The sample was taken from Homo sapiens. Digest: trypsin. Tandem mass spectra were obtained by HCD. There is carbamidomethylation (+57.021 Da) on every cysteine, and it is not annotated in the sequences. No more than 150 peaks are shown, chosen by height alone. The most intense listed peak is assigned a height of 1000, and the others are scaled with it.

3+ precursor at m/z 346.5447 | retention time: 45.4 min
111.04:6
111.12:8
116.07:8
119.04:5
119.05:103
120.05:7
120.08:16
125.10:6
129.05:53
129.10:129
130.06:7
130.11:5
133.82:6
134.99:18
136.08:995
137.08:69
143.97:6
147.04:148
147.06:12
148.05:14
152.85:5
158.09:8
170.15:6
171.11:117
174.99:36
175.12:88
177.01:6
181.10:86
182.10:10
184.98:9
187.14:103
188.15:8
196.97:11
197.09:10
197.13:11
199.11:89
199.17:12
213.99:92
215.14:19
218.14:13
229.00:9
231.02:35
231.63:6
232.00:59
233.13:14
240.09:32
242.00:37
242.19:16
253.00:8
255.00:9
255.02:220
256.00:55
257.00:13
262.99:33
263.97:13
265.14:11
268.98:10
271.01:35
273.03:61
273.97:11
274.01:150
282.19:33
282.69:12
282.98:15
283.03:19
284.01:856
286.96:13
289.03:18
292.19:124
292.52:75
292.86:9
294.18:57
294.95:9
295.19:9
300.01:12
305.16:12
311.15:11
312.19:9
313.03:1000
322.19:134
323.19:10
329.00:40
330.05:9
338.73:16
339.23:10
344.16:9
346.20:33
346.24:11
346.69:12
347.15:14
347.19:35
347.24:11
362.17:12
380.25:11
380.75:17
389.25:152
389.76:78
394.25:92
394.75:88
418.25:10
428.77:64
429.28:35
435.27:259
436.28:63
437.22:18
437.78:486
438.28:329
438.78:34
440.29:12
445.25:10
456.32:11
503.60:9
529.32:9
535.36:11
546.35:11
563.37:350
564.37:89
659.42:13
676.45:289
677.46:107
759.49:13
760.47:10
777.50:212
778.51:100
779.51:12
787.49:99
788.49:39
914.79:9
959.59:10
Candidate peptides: {"YPTLKLFR": "low, 50%", "YPTLKIFR": "low, 50%"}
I/L variants: identical fragment masses.
Observed mass: 1036.612 Da
Fragment assignments, assuming the first: 136.08 (Y immonium), 437.78 (y7^2+), 563.37 (y4), 438.28 (y7^2+ isotope), 676.45 (y5), 435.27 (y3), 777.50 (y6), 389.25 (y6^2+), 322.19 (y2), 292.19 (y7^3+), 171.11 (internal PT-CO), 677.46 (y5 isotope), 187.14 (internal TL-CO), 778.51 (y6 isotope), 564.37 (y4 isotope), 199.11 (internal PT), 175.12 (y1), 181.10 (internal PT-H2O), 389.76 (y6^2+ isotope), 292.52 (y7^3+ isotope), 137.08 (Y immonium isotope), 428.77 (y7-H2O^2+), 436.28 (y3 isotope), 429.28 (y7-H2O^2+ isotope), 438.78 (y7^2+ 2nd isotope), 282.19 (y4^2+), 215.14 (internal TL), 242.19 (internal LK), 120.08 (F immonium), 338.73 (y5^2+), 233.13 (a2), 759.49 (y6-H2O), 218.14 (y3^2+), 659.42 (y5-NH3), 362.17 (b3), 779.51 (y6 2nd isotope), 305.16 (y2-NH3), 440.29 (internal PTLK), 282.69 (y4^2+ isotope), 380.25 (y6-H2O^2+), 197.13 (internal TL-H2O), 418.25 (y3-NH3), 339.23 (y5^2+ isotope), 323.19 (y2 isotope), 760.47 (y6-NH3), 182.10 (internal PT-H2O isotope), 344.16 (b3-H2O), 292.86 (y7^3+ 2nd isotope), 188.15 (internal TL-CO isotope), 158.09 (y1-NH3)